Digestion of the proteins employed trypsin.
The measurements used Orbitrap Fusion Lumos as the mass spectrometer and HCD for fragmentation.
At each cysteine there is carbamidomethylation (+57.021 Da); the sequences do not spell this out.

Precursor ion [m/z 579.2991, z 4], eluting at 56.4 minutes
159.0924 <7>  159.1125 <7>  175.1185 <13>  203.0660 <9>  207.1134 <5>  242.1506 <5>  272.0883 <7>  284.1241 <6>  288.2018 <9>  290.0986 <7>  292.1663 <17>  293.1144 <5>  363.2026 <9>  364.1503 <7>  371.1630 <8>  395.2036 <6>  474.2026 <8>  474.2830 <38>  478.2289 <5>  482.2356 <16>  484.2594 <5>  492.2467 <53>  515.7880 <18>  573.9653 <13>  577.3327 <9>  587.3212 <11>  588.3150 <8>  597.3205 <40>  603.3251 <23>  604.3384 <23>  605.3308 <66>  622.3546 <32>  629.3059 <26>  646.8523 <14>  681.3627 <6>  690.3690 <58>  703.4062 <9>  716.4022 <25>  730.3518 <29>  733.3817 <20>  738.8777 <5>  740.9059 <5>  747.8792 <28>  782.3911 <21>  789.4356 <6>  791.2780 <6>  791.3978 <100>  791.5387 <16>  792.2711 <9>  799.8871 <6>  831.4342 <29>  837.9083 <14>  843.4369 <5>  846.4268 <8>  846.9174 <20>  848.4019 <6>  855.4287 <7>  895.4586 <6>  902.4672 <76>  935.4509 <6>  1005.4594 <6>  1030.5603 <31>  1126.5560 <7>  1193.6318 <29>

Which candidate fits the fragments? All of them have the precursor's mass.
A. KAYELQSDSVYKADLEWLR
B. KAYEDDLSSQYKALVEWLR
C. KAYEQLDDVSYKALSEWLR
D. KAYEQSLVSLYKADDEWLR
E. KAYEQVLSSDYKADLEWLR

Chosen: A (KAYELQSDSVYKADLEWLR).

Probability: 99%
Matched peaks: {"y13++": 791.3978, "y7": 902.4672, "b5": 605.3308, "y11++": 690.3690, "b4": 492.2467, "y9++": 597.3205, "y3": 474.2830, "y8": 1030.5603, "y9": 1193.6318, "y6": 831.4342, "y12++": 747.8792, "y5": 716.4022, "y4": 603.3251, "y13-H2O++": 782.3911, "b6": 733.3817, "y14-NH3++": 846.9174, "y8++": 515.7880, "internal-YK": 292.1663, "y10++": 646.8523, "y1": 175.1185, "b5-H2O": 587.3212, "y2": 288.2018, "a5": 577.3327, "b3": 363.2026, "internal-SD": 203.0660, "y9-H2O++": 588.3150, "y14-H2O++": 846.4268, "internal-SDS": 290.0986, "imm W": 159.0924, "internal-AYE": 364.1503, "internal-SDS-H2O": 272.0883, "y14++": 855.4287, "b8": 935.4509, "b9-NH3": 1005.4594, "y11-H2O++": 681.3627, "b14++": 799.8871, "y12-H2O++": 738.8777, "internal-LQ": 242.1506, "internal-YE": 293.1144, "internal-YKAD": 478.2289}